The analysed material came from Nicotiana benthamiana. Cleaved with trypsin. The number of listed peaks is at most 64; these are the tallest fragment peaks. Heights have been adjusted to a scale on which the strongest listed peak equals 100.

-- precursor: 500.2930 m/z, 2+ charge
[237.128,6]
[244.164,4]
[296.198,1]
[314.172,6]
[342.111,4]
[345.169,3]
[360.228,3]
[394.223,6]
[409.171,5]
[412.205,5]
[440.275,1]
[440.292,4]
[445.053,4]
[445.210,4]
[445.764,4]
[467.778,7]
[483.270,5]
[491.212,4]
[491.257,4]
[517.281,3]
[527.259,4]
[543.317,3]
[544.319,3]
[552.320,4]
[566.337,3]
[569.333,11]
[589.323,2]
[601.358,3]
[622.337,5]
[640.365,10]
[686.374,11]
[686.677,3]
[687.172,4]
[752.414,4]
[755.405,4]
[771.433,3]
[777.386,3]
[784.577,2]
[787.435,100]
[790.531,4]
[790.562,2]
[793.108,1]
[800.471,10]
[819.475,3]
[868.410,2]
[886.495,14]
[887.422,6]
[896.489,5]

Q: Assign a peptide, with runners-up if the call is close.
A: LVFAEPVPK
Match probability: 99%

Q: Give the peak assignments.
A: 244.164 = y_2, 360.228 = b_3, 394.223 = y_7++, 440.292 = y_4, 445.210 = FAEP internal, 569.333 = y_5, 640.365 = y_6, 787.435 = y_7, 886.495 = y_8

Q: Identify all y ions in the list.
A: y2, y4, y5, y6, y7 and y8.

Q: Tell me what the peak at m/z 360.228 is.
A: m/z 360.228 is b_3: the first 3 residues (LVF), charge 1+.

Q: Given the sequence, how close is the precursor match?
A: Error in ppm: -8.6 (calculated m/z 500.2973).